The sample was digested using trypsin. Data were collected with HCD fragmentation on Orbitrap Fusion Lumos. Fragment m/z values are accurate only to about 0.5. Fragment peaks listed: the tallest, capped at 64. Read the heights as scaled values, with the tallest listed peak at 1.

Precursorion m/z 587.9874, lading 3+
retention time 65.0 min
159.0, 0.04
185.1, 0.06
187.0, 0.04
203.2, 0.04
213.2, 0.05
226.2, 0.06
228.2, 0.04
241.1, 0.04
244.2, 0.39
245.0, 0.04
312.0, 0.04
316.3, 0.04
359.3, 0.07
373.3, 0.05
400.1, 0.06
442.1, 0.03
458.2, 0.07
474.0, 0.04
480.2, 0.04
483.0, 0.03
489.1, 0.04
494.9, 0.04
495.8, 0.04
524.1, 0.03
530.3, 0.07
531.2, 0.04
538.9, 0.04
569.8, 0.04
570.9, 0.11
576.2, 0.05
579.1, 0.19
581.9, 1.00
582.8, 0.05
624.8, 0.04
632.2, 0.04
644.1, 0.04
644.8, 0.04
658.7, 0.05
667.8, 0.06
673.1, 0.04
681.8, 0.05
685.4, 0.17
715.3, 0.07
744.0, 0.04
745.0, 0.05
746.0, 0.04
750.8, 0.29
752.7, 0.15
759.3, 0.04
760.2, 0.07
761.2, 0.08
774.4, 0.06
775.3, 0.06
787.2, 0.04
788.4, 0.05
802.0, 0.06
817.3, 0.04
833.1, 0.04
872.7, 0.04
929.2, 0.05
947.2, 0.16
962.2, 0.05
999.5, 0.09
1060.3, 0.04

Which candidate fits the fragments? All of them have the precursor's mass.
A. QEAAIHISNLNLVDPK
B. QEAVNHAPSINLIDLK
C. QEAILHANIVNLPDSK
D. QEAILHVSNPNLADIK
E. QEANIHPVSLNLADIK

(A)

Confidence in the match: confident
Ion assignments:
mz,ion
241.1,b2-NH3
244.2,y2
359.3,y3
400.1,b4
458.2,y4
581.9,parent-H2O^3+
681.8,y12^2+
685.4,y6
750.8,b14-H2O^2+
752.7,y14^2+
999.5,y9